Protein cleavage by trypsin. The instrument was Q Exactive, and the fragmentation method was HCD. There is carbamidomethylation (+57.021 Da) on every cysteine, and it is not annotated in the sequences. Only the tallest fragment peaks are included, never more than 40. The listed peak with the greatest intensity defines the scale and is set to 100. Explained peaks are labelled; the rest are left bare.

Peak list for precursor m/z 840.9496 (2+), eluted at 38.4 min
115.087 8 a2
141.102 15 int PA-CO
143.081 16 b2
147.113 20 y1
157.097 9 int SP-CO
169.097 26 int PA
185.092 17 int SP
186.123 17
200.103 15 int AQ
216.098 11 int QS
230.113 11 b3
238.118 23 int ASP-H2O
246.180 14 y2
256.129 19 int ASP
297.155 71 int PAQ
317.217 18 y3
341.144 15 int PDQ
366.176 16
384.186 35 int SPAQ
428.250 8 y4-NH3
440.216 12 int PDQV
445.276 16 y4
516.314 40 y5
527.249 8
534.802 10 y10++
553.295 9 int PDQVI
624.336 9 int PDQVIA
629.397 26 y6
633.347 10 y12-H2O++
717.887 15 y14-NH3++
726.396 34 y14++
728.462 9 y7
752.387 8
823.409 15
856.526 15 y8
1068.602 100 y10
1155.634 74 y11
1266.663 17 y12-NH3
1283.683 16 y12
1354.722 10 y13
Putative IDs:
- AASPAQSPDQVIAQAVK	0.99
Molecular formula: C72H121N21O25 | Calculated monoisotopic mass: 1679.8842 Da | Bond coverage: 14 of 16 | Observed mass: 1679.885 Da | Residues the ladder does not order: P8-D9